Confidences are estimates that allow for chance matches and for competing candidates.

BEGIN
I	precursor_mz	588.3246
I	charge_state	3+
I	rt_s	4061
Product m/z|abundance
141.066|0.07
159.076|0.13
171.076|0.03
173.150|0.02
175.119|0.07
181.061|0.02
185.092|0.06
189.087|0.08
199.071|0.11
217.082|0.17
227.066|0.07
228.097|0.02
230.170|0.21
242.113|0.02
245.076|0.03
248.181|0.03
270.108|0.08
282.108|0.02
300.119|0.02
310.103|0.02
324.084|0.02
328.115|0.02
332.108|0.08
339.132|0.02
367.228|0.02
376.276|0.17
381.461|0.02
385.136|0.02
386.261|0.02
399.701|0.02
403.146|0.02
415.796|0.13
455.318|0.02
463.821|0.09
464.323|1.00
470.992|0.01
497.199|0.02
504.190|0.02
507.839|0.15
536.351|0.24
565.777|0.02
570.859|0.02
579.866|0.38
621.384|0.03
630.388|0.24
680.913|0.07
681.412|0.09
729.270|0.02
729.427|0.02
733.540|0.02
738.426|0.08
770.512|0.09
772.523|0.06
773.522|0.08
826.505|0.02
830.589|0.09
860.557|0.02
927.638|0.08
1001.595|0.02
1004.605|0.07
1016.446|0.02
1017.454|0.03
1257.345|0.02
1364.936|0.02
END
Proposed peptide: ASEDTTSGSPPK(+229.16)K(+229.16) [0.99]
Calculated monoisotopic mass: 1761.9514 Da
Precursor mass error: +0.3 ppm
Matched intensity: 81%
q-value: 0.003
Protein: Apoptosis inhibitor 5 (API5, Q9BZZ5)
Taxon: Homo sapiens
Observed mass: 1761.952 Da
Labelled peaks: 376.276 is y1; 733.540 is y2; 830.589 is y3; 415.796 is y3^2; 927.638 is y4; 464.323 is y4^2; 507.839 is y5^2; 536.351 is y6^2; 579.866 is y7^2; 630.388 is y8^2; 680.913 is y9^2; 738.426 is y10^2; 159.076 is b2; 403.146 is b4; 504.190 is b5; 570.859 is y7-H2O^2; 621.384 is y8-H2O^2; 729.427 is y10-H2O^2; 141.066 is b2-H2O; 270.108 is b3-H2O; 385.136 is b4-H2O; 171.076 is int. TS-H2O; 185.092 is int. SP; 189.087 is int. TS; 199.071 is int. SE-H2O; 217.082 is int. SE; 227.066 is int. ED-H2O; 242.113 is int. GSP; 245.076 is int. ED; 332.108 is int. SED; 455.318 is int. PK(+229.16); 230.170 is cleaved tag; 681.412 is y9^2 isotope

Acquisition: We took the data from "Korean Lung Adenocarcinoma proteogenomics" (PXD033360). The biological material was derived from Homo sapiens. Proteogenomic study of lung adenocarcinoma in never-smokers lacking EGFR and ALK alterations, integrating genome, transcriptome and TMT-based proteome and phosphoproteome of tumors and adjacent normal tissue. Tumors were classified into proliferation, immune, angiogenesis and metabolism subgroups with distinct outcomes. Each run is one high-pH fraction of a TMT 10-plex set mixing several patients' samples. Sample conditions: material: lung tissue; clinical group: never-smoker lung adenocarcinoma without EGFR or ALK alteration; extract: tryptic peptides, high-pH reversed-phase fraction, global proteome; fraction: 3. Peptides were generated by digestion with trypsin. Tandem mass spectra were obtained on Q Exactive by means of HCD fragmentation.